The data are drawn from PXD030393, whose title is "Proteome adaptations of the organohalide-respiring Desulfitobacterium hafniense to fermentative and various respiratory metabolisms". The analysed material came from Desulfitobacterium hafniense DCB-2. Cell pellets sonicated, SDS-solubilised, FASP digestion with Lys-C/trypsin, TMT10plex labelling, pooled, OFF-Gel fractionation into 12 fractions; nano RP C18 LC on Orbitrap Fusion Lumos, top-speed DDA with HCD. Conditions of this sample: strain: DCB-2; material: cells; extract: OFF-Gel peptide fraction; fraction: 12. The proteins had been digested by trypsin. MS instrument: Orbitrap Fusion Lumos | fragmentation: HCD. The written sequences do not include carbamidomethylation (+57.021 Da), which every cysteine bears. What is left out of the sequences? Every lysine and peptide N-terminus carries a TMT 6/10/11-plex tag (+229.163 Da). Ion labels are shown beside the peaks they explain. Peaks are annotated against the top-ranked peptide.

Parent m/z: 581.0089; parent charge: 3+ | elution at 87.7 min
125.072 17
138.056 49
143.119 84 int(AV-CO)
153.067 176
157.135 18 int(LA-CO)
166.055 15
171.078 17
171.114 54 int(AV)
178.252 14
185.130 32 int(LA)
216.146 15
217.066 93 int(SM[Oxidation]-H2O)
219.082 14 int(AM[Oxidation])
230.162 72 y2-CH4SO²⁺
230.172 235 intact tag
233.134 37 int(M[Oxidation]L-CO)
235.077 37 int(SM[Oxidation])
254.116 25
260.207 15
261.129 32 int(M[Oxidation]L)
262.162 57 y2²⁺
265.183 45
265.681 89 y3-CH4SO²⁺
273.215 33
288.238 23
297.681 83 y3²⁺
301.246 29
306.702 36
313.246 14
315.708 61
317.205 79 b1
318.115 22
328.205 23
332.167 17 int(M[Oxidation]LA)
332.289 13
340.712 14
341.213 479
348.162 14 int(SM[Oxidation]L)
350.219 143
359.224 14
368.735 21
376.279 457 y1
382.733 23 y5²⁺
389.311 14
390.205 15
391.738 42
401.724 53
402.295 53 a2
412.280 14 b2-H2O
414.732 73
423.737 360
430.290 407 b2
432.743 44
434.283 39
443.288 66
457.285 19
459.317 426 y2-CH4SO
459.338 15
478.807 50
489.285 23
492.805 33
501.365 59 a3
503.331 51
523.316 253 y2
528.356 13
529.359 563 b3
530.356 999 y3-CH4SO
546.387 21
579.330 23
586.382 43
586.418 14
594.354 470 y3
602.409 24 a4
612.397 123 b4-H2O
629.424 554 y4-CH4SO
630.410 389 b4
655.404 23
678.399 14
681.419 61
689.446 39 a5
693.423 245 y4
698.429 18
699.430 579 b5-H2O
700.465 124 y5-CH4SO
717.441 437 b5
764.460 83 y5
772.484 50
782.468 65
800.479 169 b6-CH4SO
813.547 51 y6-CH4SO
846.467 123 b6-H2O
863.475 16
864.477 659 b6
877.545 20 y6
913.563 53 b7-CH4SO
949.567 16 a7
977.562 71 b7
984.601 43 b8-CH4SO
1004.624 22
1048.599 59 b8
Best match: SLVTSM[Oxidation]LAVAM[Oxidation]K (high)
Mods: oxidation on M6 and oxidation on M11
Molecular formula: C70[13C]8H139N15[15N]2O22S2
Calculated monoisotopic mass: 1739.9931 Da
Mass error: +6.7 ppm
Intensity explained: 77%
Bond coverage: 11 of 11
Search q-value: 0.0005
Species: Desulfitobacterium hafniense
Observed mass: 1740.005 Da
Stretches of unproven order: none